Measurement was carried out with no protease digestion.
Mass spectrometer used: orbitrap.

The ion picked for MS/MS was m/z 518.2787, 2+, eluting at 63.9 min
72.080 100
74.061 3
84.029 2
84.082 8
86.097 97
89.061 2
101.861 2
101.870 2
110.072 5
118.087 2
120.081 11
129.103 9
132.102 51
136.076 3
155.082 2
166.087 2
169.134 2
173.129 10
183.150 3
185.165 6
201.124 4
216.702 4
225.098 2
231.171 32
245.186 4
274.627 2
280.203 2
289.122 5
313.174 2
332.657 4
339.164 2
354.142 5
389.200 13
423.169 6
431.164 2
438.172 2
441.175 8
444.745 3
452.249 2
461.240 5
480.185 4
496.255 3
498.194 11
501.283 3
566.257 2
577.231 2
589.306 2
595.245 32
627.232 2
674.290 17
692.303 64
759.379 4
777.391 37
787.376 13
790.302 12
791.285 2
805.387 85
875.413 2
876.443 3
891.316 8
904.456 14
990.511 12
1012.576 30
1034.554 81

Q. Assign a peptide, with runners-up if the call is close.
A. SEHSGPPIVI [secure]

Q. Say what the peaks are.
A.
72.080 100 imm V
74.061 3 ?
84.029 2 ?
84.082 8 ?
86.097 97 imm L/I
89.061 2 ?
101.861 2 ?
101.870 2 ?
110.072 5 imm H
118.087 2 ?
120.081 11 ?
129.103 9 ?
132.102 51 y1
136.076 3 ?
155.082 2 int. GP
166.087 2 ?
169.134 2 ?
173.129 10 ?
183.150 3 ?
185.165 6 ?
201.124 4 ?
216.702 4 ?
225.098 2 int. HS
231.171 32 y2
245.186 4 ?
274.627 2 ?
280.203 2 ?
289.122 5 b6-H2O 2+
313.174 2 ?
332.657 4 ?
339.164 2 ?
354.142 5 b3
389.200 13 ?
423.169 6 ?
431.164 2 ?
438.172 2 ?
441.175 8 b4
444.745 3 ?
452.249 2 ?
461.240 5 ?
480.185 4 b5-H2O
496.255 3 ?
498.194 11 b5
501.283 3 ?
566.257 2 ?
577.231 2 ?
589.306 2 ?
595.245 32 b6
627.232 2 ?
674.290 17 b7-H2O
692.303 64 b7
759.379 4 ?
777.391 37 a8
787.376 13 b8-H2O
790.302 12 ?
791.285 2 ?
805.387 85 b8
875.413 2 ?
876.443 3 ?
891.316 8 ?
904.456 14 b9
990.511 12 ?
1012.576 30 ?
1034.554 81 ?